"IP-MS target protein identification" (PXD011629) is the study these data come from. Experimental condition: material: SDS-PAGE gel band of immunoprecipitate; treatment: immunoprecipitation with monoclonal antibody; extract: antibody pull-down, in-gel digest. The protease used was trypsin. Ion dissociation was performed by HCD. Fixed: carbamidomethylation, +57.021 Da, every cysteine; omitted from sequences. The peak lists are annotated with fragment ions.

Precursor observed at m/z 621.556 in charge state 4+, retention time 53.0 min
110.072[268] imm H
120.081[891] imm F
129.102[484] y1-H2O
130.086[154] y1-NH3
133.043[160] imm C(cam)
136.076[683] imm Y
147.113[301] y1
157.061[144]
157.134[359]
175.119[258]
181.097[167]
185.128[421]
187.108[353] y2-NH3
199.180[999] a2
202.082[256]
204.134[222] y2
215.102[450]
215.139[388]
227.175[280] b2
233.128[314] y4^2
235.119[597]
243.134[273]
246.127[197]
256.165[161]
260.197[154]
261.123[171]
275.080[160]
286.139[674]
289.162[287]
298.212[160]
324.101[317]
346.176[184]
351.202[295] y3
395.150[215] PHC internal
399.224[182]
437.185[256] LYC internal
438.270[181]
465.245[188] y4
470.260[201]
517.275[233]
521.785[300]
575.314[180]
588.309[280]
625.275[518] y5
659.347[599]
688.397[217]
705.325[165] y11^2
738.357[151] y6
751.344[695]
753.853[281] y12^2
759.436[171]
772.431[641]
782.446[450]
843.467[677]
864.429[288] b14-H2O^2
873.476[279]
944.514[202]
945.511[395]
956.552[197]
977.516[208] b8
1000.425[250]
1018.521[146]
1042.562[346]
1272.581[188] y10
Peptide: LLYCIKADPHCLNFLCNFGK (99%)
Calculated mass: 2482.1960 Da; Matched intensity: 38%; Species: Homo sapiens